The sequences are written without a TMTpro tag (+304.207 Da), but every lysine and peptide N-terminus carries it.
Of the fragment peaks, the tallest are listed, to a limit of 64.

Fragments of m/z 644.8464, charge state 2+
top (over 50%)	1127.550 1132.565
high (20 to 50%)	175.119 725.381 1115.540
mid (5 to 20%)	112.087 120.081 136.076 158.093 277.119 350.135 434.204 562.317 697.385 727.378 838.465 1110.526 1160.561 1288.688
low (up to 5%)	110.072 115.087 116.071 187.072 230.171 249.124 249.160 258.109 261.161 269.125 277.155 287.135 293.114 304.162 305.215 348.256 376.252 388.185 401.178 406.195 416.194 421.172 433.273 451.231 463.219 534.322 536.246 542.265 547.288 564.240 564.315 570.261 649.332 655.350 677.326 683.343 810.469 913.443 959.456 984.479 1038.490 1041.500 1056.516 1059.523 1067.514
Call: AGEYIFER
Certainty: 99%
Monoisotopic mass: 1287.6784 Da; Cleavages seen: 7 of 7; Protein: Methylmalonate-semialdehyde/malonate-semialdehyde dehydrogenase [acylating], mitochondrial (ALDH6A1, Q02252); Residues: 265-272; Observed mass: 1287.678 Da
Assigned peaks: 112.087 [imm R-NH3], 120.081 [imm F], 136.076 [imm Y], 158.093 [y1-NH3], 175.119 [y1], 287.135 [y2-NH3], 304.162 [y2], 305.215 [intact tag], 348.256 [a1], 350.135 [int(GEY)], 376.252 [b1], 388.185 [int(EYI-H2O)], 406.195 [int(EYI)], 433.273 [b2], 434.204 [y3-NH3], 451.231 [y3], 463.219 [int(GEYI)], 534.322 [a3], 547.288 [y4-NH3], 562.317 [b3], 564.315 [y4], 697.385 [a4], 725.381 [b4], 727.378 [y5], 810.469 [a5], 838.465 [b5], 913.443 [y7], 1288.688 [prec]

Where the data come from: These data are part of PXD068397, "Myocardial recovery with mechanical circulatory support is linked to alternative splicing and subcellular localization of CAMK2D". organism=Homo sapiens. The proteins had been digested by trypsin. Run on Q Exactive HF-X. Fragment m/z values are singly charged equivalents where a charge could be assigned, and as recorded otherwise.